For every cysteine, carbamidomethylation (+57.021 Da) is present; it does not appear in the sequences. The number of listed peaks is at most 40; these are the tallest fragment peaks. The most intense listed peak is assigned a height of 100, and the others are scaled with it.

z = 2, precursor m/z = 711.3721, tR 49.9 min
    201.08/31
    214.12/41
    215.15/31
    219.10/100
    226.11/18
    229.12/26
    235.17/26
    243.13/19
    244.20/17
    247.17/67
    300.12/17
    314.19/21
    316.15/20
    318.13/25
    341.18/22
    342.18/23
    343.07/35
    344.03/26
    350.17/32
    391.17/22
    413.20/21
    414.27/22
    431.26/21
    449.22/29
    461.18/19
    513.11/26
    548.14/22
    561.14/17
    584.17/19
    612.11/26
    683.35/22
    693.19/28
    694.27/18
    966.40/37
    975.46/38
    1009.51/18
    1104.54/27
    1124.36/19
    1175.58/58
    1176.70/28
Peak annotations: {"391.17": "y3", "975.46": "y9", "1104.54": "y10", "1175.58": "y11", "247.17": "b2", "318.13": "b3", "243.13": "y2-NH3", "229.12": "b2-H2O", "300.12": "b3-H2O", "219.10": "a2", "1176.70": "y11 13C"}
Likeliest peptide: VFAEGEDLGLMIK, 90%
Chemical formula: C64H104N14O20S
Calculated monoisotopic mass: 1420.7272 Da
Share of listed intensity explained: 38%
Bond coverage: 4 of 12
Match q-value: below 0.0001
Precursor neutral mass: 1420.730 Da
Residues the ladder does not order: V1-F2, G5-L10, M11-K13

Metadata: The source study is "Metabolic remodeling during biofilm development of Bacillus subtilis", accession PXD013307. The analysed material came from Bacillus subtilis subsp. subtilis NCIB 3610 = ATCC 6051 = DSM 10. The sample: strain: NCIB 3610; material: pellicle biofilm cells; time: 28 h. The protease here was trypsin. The peptide ions were fragmented by HCD. Expect fragment mass errors of up to 0.5 m/z.